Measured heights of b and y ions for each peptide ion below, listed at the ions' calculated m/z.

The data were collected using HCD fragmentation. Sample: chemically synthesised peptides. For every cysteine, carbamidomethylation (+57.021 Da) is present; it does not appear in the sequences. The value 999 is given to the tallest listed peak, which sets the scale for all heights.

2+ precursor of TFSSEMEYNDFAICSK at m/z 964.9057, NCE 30
peak 1680.688 / 100 y14
peak 1593.656 / 90 y13
peak 1506.624 / 80 y12
peak 1377.581 / 360 y11
peak 1246.541 / 300 y10
peak 1117.498 / 569 y9
peak 954.435 / 380 y8
peak 840.392 / 180 y7
peak 725.365 / 330 y6
peak 578.297 / 310 y5
peak 552.230 / 50 b5
peak 507.260 / 450 y4
peak 394.175 / 999 y3
peak 336.155 / 110 b3
peak 249.123 / 589 b2
peak 234.145 / 220 y2
peak 147.113 / 110 y1

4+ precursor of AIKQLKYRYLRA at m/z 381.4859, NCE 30
peak 669.904 / 240 y10^2
peak 605.856 / 999 y9^2
peak 541.827 / 380 y8^2
peak 522.303 / 30 y4
peak 485.285 / 170 y7^2
peak 484.633 / 150 y11^3
peak 446.938 / 470 y10^3
peak 423.266 / 100 b7^2
peak 421.238 / 180 y6^2
peak 359.240 / 10 y3
peak 185.128 / 220 b2

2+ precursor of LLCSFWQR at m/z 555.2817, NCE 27
peak 996.472 / 90 y7
peak 883.388 / 999 y6
peak 723.357 / 370 y5
peak 636.325 / 130 y4
peak 498.740 / 100 y7^2
peak 489.257 / 140 y3
peak 442.198 / 340 y6^2
peak 387.206 / 90 b3
peak 303.178 / 50 y2
peak 227.175 / 240 b2
peak 175.119 / 50 y1

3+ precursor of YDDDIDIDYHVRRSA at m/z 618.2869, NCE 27
peak 845.395 / 769 y14^2
peak 787.882 / 999 y13^2
peak 737.262 / 10 b6
peak 730.368 / 270 y12^2
peak 672.855 / 340 y11^2
peak 622.235 / 20 b5
peak 616.313 / 579 y10^2
peak 558.799 / 210 y9^2
peak 509.151 / 110 b4
peak 502.257 / 60 y8^2
peak 444.744 / 240 y7^2
peak 394.124 / 80 b3
peak 279.098 / 290 b2

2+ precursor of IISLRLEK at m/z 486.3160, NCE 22
peak 858.541 / 100 y7
peak 825.519 / 140 b7
peak 745.457 / 999 y6
peak 696.477 / 10 b6
peak 658.425 / 50 y5
peak 545.341 / 30 y4
peak 429.774 / 140 y7^2
peak 413.263 / 10 b7^2
peak 389.239 / 10 y3
peak 373.232 / 90 y6^2
peak 314.207 / 30 b3
peak 227.175 / 350 b2
peak 147.113 / 90 y1

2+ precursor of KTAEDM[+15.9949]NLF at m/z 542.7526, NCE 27
peak 919.419 / 360 b8
peak 806.335 / 999 b7
peak 692.292 / 180 b6
peak 545.257 / 70 b5
peak 460.213 / 140 b8^2
peak 430.230 / 70 b4
peak 403.671 / 260 b7^2
peak 346.650 / 70 b6^2
peak 301.187 / 30 b3
peak 279.170 / 70 y2
peak 230.150 / 30 b2
peak 166.086 / 430 y1

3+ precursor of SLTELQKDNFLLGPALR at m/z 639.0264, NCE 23
peak 1289.674 / 80 b11
peak 1176.589 / 190 b10
peak 1029.521 / 90 b9
peak 915.478 / 20 b8
peak 886.551 / 20 y8
peak 857.978 / 320 y15^2
peak 807.454 / 100 y14^2
peak 742.933 / 100 y13^2
peak 739.482 / 210 y7
peak 730.393 / 30 b13^2
peak 701.882 / 50 b12^2
peak 686.391 / 70 y12^2
peak 672.356 / 50 b6
peak 645.340 / 170 b11^2
peak 626.398 / 949 y6
peak 622.362 / 60 y11^2
peak 588.798 / 390 b10^2
peak 544.298 / 40 b5
peak 515.264 / 60 b9^2
peak 513.314 / 999 y5
peak 456.293 / 320 y4
peak 431.214 / 40 b4
peak 370.245 / 40 y7^2
peak 313.703 / 60 y6^2
peak 302.171 / 40 b3
peak 257.161 / 30 y5^2
peak 228.650 / 80 y4^2
peak 201.123 / 130 b2
peak 175.119 / 20 y1

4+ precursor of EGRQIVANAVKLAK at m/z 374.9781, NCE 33
peak 814.515 / 333 y8
peak 743.477 / 500 y7
peak 629.434 / 749 y6
peak 584.315 / 250 b5
peak 558.397 / 708 y5
peak 471.231 / 375 b4
peak 470.254 / 250 b9^2
peak 459.329 / 958 y4
peak 457.295 / 208 y9^2
peak 407.761 / 833 y8^2
peak 372.242 / 541 y7^2
peak 343.172 / 333 b3
peak 342.195 / 999 b6^2
peak 331.234 / 749 y3
peak 315.221 / 208 y6^2
peak 279.702 / 42 y5^2
peak 218.150 / 583 y2
peak 147.113 / 749 y1

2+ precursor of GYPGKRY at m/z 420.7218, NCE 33
peak 620.352 / 999 y5
peak 523.299 / 539 y4
peak 466.277 / 70 y3
peak 392.211 / 10 y6^2
peak 338.182 / 30 y2
peak 310.679 / 989 y5^2
peak 221.092 / 50 b2
peak 182.081 / 10 y1